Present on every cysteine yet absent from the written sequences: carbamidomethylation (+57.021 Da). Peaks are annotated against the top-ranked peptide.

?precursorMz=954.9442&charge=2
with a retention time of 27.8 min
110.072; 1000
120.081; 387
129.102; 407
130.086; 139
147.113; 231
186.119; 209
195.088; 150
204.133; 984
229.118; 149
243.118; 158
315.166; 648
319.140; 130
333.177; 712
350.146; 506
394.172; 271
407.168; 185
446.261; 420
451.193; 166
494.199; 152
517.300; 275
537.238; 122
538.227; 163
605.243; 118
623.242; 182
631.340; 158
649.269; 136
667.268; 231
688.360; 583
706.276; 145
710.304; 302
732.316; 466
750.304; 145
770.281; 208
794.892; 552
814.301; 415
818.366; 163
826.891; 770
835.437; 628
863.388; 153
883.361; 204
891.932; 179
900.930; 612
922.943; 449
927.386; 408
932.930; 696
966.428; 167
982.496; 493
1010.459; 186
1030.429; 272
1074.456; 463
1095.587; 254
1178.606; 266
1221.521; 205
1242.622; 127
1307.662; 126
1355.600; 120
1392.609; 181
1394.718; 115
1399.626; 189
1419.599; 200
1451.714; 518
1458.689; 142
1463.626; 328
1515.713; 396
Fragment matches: 147.11 -> y1; 204.13 -> y2; 333.18 -> y3; 446.26 -> y4; 517.30 -> y5; 631.34 -> y6; 688.36 -> y7; 835.44 -> y8; 982.50 -> y9; 1095.59 -> y10; 1242.62 -> y11; 1458.69 -> y13; 1515.71 -> y14; 826.89 -> y15++; 394.17 -> b3; 451.19 -> b4; 538.23 -> b5; 667.27 -> b6; 814.30 -> b7; 927.39 -> b8; 1074.46 -> b9; 1221.52 -> b10; 1463.63 -> b13; 732.32 -> b13++; 129.10 -> y1-H2O; 130.09 -> y1-NH3; 315.17 -> y3-H2O; 1307.66 -> y12-CH4SO; 1451.71 -> y14-CH4SO; 794.89 -> y15-CH4SO++; 750.30 -> b7-CH4SO; 863.39 -> b8-CH4SO; 1010.46 -> b9-CH4SO; 1399.63 -> b13-CH4SO; 229.12 -> a2; 922.94 -> p-CH4SO++; 195.09 -> int HG; 319.14 -> int FGN; 537.24 -> int EM(+15.99)LF; 110.07 -> immonium H; 120.08 -> immonium F
Plausible peptides:
1. (+26.02)-TEHGSEM(+15.99)LFFGNAIEGK: medium
Neutral mass: 1907.874 Da

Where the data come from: In terms of species, the sample is from Homo sapiens. The sample: material: amniotic fluid. Protease for the digest: trypsin. Run on Orbitrap Exploris 480.